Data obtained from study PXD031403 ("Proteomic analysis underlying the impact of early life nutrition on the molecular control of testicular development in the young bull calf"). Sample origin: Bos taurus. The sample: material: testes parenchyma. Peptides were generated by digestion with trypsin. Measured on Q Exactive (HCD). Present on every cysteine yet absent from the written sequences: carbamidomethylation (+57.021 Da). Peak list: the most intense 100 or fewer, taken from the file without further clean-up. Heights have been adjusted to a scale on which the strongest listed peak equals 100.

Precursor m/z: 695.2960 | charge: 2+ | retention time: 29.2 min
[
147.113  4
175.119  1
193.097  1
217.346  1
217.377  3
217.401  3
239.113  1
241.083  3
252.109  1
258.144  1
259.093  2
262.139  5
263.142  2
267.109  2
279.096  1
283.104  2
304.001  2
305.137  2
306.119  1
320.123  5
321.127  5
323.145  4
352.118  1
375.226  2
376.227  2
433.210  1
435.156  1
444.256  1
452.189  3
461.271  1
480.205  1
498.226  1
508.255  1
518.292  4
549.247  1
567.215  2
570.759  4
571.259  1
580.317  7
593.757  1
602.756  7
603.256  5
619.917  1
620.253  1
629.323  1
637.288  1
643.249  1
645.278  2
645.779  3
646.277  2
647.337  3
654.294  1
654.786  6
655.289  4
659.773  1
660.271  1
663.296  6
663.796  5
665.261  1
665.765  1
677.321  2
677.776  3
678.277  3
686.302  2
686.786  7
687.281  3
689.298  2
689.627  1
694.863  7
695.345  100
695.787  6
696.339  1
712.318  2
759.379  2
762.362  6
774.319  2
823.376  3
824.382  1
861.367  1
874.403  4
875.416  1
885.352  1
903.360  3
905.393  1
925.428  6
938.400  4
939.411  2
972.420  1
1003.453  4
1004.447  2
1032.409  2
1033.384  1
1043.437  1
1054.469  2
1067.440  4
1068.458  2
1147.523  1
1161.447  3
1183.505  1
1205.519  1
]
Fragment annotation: 175.12 is y1, 508.26 is y4, 637.29 is y5, 823.38 is y6, 938.40 is y7, 1067.44 is y8, 602.76 is y9++, 659.77 is y10++, 323.15 is b3, 452.19 is b4, 567.22 is b5, 444.26 is y4-CH4SO, 759.38 is y6-CH4SO, 874.40 is y7-CH4SO, 1003.45 is y8-CH4SO, 570.76 is y9-CH4SO++, 593.76 is y9-H2O++, 305.14 is b3-H2O, 306.12 is b3-NH3, 435.16 is b4-NH3, 663.30 is parent-CH4SO++, 686.30 is parent-H2O++, 686.79 is parent-NH3++, 571.26 is y9-CH4SO++ M+1, 603.26 is y9++ M+1, 660.27 is y10++ M+1, 663.80 is parent-CH4SO++ M+1, 687.28 is parent-NH3++ M+1, 824.38 is y6 M+1, 939.41 is y7 M+1
Proposed peptides:
#1 ANHEDWEM[Oxidation]VSR	almost certain, 99%
Modifications: oxidation on M8 | Backbone bonds with an ion: 8 of 10 | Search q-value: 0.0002 | Source protein: Starch-binding domain-containing protein 1 (STBD1, E1BAJ4) | Residues: 187-197 | Species: Bos taurus | Measured neutral mass: 1388.577 Da
Another precursor seems to contribute: KEEEEEEEEYDEGSNLK, 3+, precursor 695.96. Ions: 147.11 is y1, 258.14 is b2, 461.27 is y4, 518.29 is y5, 647.34 is y6, 762.36 is y7, 774.32 is b6, 903.36 is b7, 925.43 is y8, 1054.47 is y9, 1161.45 is b9, 1183.51 is y10